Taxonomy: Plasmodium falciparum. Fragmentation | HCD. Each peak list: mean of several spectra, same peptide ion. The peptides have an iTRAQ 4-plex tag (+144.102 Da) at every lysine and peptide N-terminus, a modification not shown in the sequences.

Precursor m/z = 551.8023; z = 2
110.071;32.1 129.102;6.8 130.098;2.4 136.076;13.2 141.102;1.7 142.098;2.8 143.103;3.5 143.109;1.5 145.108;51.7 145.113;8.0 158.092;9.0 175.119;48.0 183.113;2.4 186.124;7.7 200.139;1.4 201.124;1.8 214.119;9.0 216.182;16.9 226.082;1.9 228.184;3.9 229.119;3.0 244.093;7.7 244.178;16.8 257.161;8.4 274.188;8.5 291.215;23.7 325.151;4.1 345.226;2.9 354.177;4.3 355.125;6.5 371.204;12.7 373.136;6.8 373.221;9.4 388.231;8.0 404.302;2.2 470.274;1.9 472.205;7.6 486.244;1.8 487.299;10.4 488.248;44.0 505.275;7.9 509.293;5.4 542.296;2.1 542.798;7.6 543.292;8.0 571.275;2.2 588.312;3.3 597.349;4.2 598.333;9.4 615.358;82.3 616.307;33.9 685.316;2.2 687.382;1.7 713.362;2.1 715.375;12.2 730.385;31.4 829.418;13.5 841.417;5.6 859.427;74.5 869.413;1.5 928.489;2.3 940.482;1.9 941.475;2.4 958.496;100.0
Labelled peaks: {"175.119": "y1+", "274.188": "y2+", "388.231": "y3+", "487.299": "y4+", "615.358": "y5+", "730.385": "y6+", "859.427": "y7+", "244.178": "b1+", "373.221": "b2+", "488.248": "b3+", "616.307": "b4+", "715.375": "b5+", "829.418": "b6+", "928.489": "b7+", "158.092": "y1-NH3+", "257.161": "y2-NH3+", "371.204": "y3-NH3+", "470.274": "y4-NH3+", "598.333": "y5-NH3+", "713.362": "y6-NH3+", "841.417": "y7-H2O+", "216.182": "a1+", "345.226": "a2+", "588.312": "a4+", "687.382": "a5+", "542.798": "prec-H2O++", "543.292": "prec-NH3++", "186.124": "int. VN-CO", "214.119": "int. VN", "244.093": "int. DQ", "355.125": "int. EDQ-H2O", "373.136": "int. EDQ", "472.205": "int. EDQV", "145.108": "intact tag"}
First choice: VEDQVNVR
Estimated probability: 99%
Elemental formula: C43[13C]3H79N14[15N]O16 | Theoretical neutral mass: 1101.5900 Da | Explained intensity: 70% | Residues whose order the peaks leave open: none